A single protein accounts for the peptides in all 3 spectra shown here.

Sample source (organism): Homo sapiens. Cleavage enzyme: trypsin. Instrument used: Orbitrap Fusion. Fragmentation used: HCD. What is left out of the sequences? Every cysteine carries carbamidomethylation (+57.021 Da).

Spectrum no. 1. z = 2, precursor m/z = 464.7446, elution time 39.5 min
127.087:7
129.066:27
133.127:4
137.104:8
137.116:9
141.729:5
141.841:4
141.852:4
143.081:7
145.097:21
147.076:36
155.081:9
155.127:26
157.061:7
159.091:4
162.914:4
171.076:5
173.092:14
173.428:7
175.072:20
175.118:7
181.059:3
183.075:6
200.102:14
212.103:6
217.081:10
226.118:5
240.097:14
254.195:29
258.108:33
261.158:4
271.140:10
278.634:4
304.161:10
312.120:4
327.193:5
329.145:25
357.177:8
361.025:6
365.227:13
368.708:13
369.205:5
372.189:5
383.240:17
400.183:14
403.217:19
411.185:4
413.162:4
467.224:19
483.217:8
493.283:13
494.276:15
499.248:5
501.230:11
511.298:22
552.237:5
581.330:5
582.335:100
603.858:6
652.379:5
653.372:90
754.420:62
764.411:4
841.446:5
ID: SSTAAQEVK[+8.0142]
Certainty: 99%
Close rivals: none found
Fragment ions: 155.13 y1, 254.20 y2, 383.24 y3, 511.30 y4, 582.34 y5, 653.37 y6, 327.19 y6++, 754.42 y7, 841.45 y8, 175.07 b2, 137.12 y1-H2O, 365.23 y3-H2O, 493.28 y4-H2O, 494.28 y4-NH3, 368.71 y7-H2O++, 369.21 y7-NH3++, 157.06 b2-H2O, 258.11 b3-H2O, 329.15 b4-H2O, 400.18 b5-H2O, 147.08 a2, 143.08 int AA, 145.10 int TA-CO, 155.08 int TA-H2O, 173.09 int TA, 200.10 int AQ, 271.14 int AAQ, 357.18 int QEV, 372.19 int TAAQ

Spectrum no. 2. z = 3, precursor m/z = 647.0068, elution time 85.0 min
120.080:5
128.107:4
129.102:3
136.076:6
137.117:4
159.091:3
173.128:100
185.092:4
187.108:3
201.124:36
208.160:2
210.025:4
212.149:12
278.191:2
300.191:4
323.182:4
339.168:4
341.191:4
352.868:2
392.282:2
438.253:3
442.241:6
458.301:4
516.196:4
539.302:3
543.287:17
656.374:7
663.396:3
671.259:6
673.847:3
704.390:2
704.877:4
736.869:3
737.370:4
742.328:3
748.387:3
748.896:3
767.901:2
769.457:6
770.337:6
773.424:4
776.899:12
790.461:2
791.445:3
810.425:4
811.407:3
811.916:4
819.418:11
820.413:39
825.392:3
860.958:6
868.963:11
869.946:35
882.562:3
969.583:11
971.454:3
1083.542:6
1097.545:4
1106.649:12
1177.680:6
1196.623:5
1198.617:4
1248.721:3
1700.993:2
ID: TVVSGSCAAHSLLITTEGK[+8.0142]
Certainty: 99%
Close rivals: none found
Fragment ions: 212.15 y2, 341.19 y3, 442.24 y4, 543.29 y5, 656.37 y6, 769.46 y7, 969.58 y9, 1106.65 y10, 1177.68 y11, 1248.72 y12, 704.88 y13++, 748.39 y14++, 776.90 y15++, 820.41 y16++, 869.95 y17++, 201.12 b2, 300.19 b3, 137.12 y1-H2O, 323.18 y3-H2O, 767.90 y15-H2O++, 811.41 y16-H2O++, 811.92 y16-NH3++, 860.96 y17-H2O++, 173.13 a2, 187.11 int VS

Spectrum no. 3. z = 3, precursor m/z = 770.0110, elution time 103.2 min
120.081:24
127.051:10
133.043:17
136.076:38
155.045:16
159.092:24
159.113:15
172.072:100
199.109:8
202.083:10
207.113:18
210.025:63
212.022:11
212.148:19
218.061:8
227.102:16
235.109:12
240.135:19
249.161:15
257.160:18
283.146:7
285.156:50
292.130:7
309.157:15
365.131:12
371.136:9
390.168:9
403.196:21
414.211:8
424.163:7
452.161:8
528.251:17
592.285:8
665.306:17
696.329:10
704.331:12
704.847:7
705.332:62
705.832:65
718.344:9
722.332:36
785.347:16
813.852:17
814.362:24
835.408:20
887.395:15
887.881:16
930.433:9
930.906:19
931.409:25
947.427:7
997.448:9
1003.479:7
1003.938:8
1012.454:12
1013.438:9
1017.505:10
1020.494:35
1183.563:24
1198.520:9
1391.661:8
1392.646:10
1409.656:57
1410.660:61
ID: GNLYSFGCPEYGQLGHNSDGK[+8.0142]
Certainty: 99%
Close rivals: none found
Fragment ions: 212.15 y2, 414.21 y4, 528.25 y5, 665.31 y6, 722.33 y7, 835.41 y8, 1020.49 y10, 1183.56 y11, 592.29 y11++, 1409.66 y13, 705.33 y13++, 785.35 y14++, 813.85 y15++, 887.40 y16++, 930.91 y17++, 1012.45 y18++, 172.07 b2, 285.16 b3, 704.33 y7-H2O, 1003.48 y10-NH3, 1391.66 y13-H2O, 1392.65 y13-NH3, 696.33 y13-H2O++, 1003.94 y18-NH3++, 155.05 b2-NH3, 257.16 a3, 199.11 int PE-CO, 202.08 int NS, 207.11 int SF-CO, 218.06 int GC, 227.10 int PE, 235.11 int SF, 292.13 int SFG, 365.13 int FGC, 390.17 int PEY, 452.16 int SFGC, 120.08 immonium F, 133.04 immonium C(cam), 136.08 immonium Y, 705.83 y13++ iso1, 931.41 y17++ iso1, 1410.66 y13 iso1

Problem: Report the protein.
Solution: Protein RCC2 (RCC2, Q9P258).

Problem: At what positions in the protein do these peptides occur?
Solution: TVVSGSCAAHSLLITTEGK (152-170), GNLYSFGCPEYGQLGHNSDGK (273-293), SSTAAQEVK (471-479).

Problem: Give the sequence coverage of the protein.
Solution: 9% coverage, from 49 of 522 residues.